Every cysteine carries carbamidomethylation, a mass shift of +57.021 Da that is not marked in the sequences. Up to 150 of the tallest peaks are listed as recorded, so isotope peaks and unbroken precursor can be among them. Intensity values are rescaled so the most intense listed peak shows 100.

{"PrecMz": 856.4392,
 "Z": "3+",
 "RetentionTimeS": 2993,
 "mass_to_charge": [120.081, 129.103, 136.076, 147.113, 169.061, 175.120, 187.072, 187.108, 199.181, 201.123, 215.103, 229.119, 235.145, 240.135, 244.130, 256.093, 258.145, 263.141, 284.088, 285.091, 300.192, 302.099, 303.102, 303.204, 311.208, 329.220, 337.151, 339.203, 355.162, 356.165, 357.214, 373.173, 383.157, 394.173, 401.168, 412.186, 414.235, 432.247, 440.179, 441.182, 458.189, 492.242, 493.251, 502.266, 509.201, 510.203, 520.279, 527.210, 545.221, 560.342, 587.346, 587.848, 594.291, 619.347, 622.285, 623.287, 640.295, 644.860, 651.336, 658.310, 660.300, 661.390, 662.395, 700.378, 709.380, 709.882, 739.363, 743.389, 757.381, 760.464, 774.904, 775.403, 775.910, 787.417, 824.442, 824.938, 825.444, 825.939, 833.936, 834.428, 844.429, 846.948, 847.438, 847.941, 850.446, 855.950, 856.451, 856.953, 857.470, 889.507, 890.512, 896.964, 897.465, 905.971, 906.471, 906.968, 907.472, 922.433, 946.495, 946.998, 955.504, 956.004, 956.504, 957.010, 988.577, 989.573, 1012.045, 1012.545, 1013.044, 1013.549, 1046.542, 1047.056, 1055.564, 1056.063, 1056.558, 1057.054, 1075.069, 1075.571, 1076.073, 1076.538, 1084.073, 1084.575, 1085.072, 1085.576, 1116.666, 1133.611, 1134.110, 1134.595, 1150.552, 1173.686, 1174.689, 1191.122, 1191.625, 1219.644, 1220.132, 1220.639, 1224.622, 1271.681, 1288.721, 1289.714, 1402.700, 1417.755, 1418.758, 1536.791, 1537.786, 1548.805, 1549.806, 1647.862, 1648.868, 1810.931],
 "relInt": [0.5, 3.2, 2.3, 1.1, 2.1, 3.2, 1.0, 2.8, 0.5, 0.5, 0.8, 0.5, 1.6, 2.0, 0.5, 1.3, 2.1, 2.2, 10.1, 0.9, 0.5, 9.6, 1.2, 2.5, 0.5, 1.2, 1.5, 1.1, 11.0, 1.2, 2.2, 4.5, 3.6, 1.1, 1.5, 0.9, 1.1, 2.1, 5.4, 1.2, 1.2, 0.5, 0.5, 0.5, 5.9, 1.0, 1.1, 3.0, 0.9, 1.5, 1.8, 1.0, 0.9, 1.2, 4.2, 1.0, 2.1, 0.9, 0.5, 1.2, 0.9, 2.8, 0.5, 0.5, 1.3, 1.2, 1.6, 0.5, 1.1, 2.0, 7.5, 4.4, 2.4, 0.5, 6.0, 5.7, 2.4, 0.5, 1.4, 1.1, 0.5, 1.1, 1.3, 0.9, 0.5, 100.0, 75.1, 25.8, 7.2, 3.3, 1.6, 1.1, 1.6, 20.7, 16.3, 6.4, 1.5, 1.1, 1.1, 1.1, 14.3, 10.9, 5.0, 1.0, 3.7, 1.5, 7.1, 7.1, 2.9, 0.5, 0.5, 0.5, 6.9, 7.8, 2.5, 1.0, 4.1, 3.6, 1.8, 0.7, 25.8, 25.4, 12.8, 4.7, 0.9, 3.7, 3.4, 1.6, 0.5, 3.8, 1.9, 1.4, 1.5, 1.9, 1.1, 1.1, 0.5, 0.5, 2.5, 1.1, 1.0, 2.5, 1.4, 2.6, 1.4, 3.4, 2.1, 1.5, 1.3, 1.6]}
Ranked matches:
  EGDVGSLVYVMEDGKVEVTKEGVK (confidence 99%)
Molecular formula: C111H183N27O40S; Share of listed intensity explained: 58%; Backbone bonds with an ion: 22 of 23; Neutral mass: 2566.296 Da
Ions assigned:
1084.073 → y20(2+)
1084.575 → y20(2+) M+1
905.971 → y16(2+)
906.471 → y16(2+) M+1
955.504 → y17(2+)
1085.072 → y20(2+) M+2
956.004 → y17(2+) M+1
284.088 → b3-18
302.099 → b3
1056.063 → y19(2+) M+1
774.904 → y14(2+)
1012.045 → y18(2+)
1012.545 → y18(2+) M+1
1055.564 → y19(2+)
906.968 → y16(2+) M+2
824.442 → y15(2+)
824.938 → y15(2+) M+1
440.179 → b5-18
956.504 → y17(2+) M+2
1085.576 → y20(2+) M+3
373.173 → a4
775.403 → y14(2+) M+1
1075.069 → y20-18(2+)
1173.686 → y11
988.577 → y9
1133.611 → y21(2+)
383.157 → b4-18
1075.571 → y20-18(2+) M+1
1548.805 → y14
1134.110 → y21(2+) M+1
889.507 → y8
129.103 → y1-18
527.210 → b6-18
1013.044 → y18(2+) M+2
661.390 → y6
187.108 → int. DV-28
1056.558 → y19(2+) M+2
1417.755 → y13
303.204 → y3
1288.721 → y12
825.444 → y15(2+) M+2
775.910 → y14(2+) M+2
136.076 → imm(Y)
357.214 → int. KVE
263.141 → int. VY
1549.806 → y14 M+1
258.145 → int. KE
640.295 → b7-18
432.247 → y4
169.061 → b2-18
240.135 → int. KE-18
760.464 → y7
1174.689 → y11 M+1
1219.644 → y23(2+)
1076.073 → y20-18(2+) M+2
587.346 → y11(2+)
890.512 → y8 M+1
1810.931 → y16
235.145 → int. VY-28
897.465 → y16-17(2+)
739.363 → b8-18
1647.862 → y15
401.168 → b4
560.342 → y5
907.472 → y16(2+) M+3
1191.625 → y22(2+) M+1
989.573 → y9 M+1
1418.758 → y13 M+1
1191.122 → y22(2+)
1648.868 → y15 M+1
709.380 → y13(2+)
658.310 → b7
709.882 → y13(2+) M+1
441.182 → b5-18 M+1
458.189 → b5
303.102 → b3 M+1
329.220 → int. VTK
1289.714 → y12 M+1
946.998 → y17-18(2+) M+1
946.495 → y17-18(2+)
147.113 → y1
757.381 → b8
896.964 → y16-18(2+)
339.203 → int. KVE-18
414.235 → y4-18
957.010 → y17(2+) M+3
187.072 → b2
1057.054 → y19(2+) M+3
587.848 → y11(2+) M+1
644.860 → y12(2+)
545.221 → b6
285.091 → b3-18 M+1
1116.666 → y10
215.103 → int. DV
311.208 → int. VTK-18
244.130 → int. VGS
700.378 → y13-18(2+)
300.192 → int. SLV
1013.549 → y18(2+) M+3
201.123 → int. SL
229.119 → int. VE
493.251 → int. VYVM
1150.552 → b11
825.939 → y15(2+) M+3
662.395 → y6 M+1
1271.681 → y12-17

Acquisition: The biological source of the sample is Homo sapiens. Digestion enzyme: trypsin. Which fragmentation method? HCD.